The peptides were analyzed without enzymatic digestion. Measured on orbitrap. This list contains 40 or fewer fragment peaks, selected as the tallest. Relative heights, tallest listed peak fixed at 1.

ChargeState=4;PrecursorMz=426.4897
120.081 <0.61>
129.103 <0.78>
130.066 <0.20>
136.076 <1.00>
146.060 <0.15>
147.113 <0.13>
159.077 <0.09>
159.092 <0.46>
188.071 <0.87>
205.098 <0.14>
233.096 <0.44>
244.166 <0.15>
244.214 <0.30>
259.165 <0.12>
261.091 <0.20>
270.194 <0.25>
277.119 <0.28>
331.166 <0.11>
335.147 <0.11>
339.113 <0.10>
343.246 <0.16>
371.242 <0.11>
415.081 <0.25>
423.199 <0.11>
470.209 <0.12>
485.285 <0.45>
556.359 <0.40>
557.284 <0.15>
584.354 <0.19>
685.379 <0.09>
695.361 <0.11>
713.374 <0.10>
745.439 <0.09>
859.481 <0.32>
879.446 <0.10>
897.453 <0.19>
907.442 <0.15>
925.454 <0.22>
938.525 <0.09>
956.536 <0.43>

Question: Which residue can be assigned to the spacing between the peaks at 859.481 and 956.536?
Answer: The difference is 97.055, which corresponds to proline (P), residue mass 97.053.

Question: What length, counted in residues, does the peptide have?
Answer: Peptide length = 14 residues.

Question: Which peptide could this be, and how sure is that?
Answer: RTINVYPNFRPTPK [very high]

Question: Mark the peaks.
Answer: Y immonium (136.076), y1-H2O (129.103), F immonium (120.081), b4 (485.285), y8 (956.536), a5 (556.359), y7 (859.481), b5 (584.354), a3 (343.246), y2 (244.166), y1 (147.113), b3 (371.242), int PNFRPT (713.374), y6 (745.439), y8-H2O (938.525)

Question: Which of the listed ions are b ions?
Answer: b3, b4 and b5.

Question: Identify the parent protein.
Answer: NADH dehydrogenase [ubiquinone] 1 beta subcomplex subunit 4 (NDUFB4, O95168), residues 72 to 85.

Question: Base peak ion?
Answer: m/z: 136.076 | Ion: Y immonium | Description: the immonium ion of tyrosine